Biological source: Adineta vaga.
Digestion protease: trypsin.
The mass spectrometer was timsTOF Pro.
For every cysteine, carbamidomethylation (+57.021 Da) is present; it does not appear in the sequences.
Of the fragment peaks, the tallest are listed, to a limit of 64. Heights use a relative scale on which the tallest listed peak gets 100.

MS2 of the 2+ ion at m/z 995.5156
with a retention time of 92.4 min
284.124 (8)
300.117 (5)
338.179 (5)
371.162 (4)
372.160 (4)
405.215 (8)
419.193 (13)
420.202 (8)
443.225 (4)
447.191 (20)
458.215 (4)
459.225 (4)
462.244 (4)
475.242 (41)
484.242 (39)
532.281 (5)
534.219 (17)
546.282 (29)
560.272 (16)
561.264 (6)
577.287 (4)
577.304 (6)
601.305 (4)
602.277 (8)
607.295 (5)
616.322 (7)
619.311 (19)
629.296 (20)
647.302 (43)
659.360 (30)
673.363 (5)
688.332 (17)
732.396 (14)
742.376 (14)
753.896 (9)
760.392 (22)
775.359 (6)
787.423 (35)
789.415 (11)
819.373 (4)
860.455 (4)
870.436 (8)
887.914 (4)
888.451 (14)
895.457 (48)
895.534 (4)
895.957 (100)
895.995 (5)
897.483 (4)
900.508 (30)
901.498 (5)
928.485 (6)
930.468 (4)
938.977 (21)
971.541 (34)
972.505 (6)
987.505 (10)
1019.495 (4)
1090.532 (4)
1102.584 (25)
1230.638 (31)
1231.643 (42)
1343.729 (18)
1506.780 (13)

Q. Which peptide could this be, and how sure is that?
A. LSPDAYIQMALQLAHYR (very high)

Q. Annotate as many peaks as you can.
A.
ion	m/z
internal-PDA	284.124
internal-SPD	300.117
y2	338.179
internal-YIQ	405.215
internal-PDAY	447.191
y3-NH3	458.215
y3	475.242
b5	484.242
y4	546.282
internal-PDAYI	560.272
a6	619.311
b6-H2O	629.296
b6	647.302
y5	659.360
internal-PDAYIQ	688.332
a7	732.396
b7-H2O	742.376
y12++	753.896
b7	760.392
y6	787.423
y13++	789.415
a8	860.455
b8-H2O	870.436
b8	888.451
y15++	895.457
y15++ M+1	895.957
y7	900.508
y16-NH3++	930.468
y16++	938.977
y8	971.541
b9	1019.495
b10	1090.532
y9	1102.584
y10	1230.638
y10 M+1	1231.643
y11	1343.729
y12	1506.780

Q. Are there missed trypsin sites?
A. No.

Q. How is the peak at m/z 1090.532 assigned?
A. m/z: 1090.532 | Ion: b10 | Description: the first 10 residues (LSPDAYIQMA), charge 1+